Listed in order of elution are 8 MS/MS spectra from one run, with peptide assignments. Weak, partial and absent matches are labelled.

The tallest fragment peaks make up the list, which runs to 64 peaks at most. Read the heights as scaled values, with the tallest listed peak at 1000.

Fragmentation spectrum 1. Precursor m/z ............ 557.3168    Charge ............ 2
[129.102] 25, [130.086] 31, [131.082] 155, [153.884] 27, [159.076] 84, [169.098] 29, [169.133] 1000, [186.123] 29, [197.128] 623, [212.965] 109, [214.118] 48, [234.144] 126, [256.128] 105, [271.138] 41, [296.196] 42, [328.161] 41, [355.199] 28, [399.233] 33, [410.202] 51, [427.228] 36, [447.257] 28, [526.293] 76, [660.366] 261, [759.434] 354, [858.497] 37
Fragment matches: 234.144 y2 +SK | 447.257 y4 +NV | 660.366 y7 +GGV | 759.434 y8 +V | 858.497 y9 +V | 159.076 b2 +SA | 256.128 b3 +P | 355.199 b4 +V | 129.102 y1-H2O | 130.086 y1-NH3 | 131.082 a2 | 214.118 internal VGG | 271.138 internal GVN | 296.196 internal PVV | 328.161 internal GGVN
Candidate peptides:
1) SAPVVGGVNVSK	0.99
Calculated monoisotopic mass: 1112.6190 Da
Cleavages seen: 6 of 11

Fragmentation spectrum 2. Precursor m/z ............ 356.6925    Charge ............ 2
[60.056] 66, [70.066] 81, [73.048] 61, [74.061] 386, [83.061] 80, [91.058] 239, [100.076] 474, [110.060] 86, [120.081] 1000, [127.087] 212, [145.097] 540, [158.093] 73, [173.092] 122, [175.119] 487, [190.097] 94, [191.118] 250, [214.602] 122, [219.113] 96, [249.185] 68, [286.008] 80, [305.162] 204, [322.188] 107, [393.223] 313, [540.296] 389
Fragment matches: -
Candidate peptides: no reliable match

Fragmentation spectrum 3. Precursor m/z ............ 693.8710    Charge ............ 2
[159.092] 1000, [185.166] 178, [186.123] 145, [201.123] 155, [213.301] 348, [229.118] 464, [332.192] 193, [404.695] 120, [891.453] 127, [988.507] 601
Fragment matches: 891.453 y9 | 988.507 y10 +P | 229.118 b2 +VE | 201.123 a2
Candidate peptides:
1) VEGLPVASGSPAFR	0.60

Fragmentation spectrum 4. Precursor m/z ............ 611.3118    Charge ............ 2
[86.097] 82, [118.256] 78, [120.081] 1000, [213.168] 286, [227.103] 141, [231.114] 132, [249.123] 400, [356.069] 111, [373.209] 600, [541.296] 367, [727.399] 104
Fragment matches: 373.209 y3 +PEK | 541.296 y5 +PA | 727.399 y7 +SV | 249.123 a2 | 227.103 internal PE | 120.081 immonium F
Candidate peptides:
1) EFAFSVPAPEK	0.90
Calculated monoisotopic mass: 1220.6077 Da
Cleavages seen: 3 of 10

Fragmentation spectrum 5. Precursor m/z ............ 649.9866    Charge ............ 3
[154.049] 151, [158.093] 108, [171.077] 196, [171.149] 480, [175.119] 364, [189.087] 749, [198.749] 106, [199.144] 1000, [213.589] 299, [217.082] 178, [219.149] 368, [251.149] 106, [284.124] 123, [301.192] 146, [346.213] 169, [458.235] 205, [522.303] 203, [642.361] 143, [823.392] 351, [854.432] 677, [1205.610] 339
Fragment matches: 175.119 y1 +R | 522.303 y4 +TFV | 823.392 y7 +GED | 1205.610 y11 | 217.082 b2 +SE | 158.093 y1-NH3 | 189.087 a2
Candidate peptides:
1) SEEFLHPTAIGEDTFVR	0.90
Calculated monoisotopic mass: 1946.9374 Da
Cleavages seen: 5 of 16

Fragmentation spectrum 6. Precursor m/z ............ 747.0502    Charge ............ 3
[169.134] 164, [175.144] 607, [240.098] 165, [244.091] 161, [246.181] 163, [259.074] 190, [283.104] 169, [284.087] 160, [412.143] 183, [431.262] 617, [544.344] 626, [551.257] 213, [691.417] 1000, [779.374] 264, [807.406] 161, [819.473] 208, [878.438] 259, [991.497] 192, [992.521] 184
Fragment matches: -
Candidate peptides: unknown

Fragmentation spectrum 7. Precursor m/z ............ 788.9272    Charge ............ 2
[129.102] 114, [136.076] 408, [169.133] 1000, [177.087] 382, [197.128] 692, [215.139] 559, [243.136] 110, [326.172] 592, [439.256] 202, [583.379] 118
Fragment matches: 177.087 y2 +TG | 243.136 b2 +EI | 439.256 b4 +PV | 215.139 a2 | 326.172 internal PVE | 136.076 immonium Y
Candidate peptides:
1) EIPVEILKVDTYTG	0.60

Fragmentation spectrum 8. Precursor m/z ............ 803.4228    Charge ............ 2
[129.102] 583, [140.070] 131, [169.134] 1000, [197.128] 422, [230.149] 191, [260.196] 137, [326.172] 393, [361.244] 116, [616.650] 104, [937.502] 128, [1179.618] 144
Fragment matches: 260.196 y2 +KL | 361.244 y3 +T | 937.502 y8 | 1179.618 y10 +EL
Candidate peptides:
1) ETPVELSFDQVTKL	0.90
Calculated monoisotopic mass: 1604.8298 Da
Cleavages seen: 4 of 13

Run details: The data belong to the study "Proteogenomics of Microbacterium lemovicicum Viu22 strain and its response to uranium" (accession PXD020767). Sampled organism(s): Microbacterium sp. LEw-1055. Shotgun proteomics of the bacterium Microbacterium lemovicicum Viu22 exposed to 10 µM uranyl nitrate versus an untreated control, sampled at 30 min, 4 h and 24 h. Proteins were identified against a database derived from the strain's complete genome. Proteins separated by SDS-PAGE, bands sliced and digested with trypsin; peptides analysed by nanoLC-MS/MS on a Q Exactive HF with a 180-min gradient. Conditions of this sample: strain: Viu22. The protein sample was treated with trypsin for digestion. Note that the instrument was Q Exactive HF.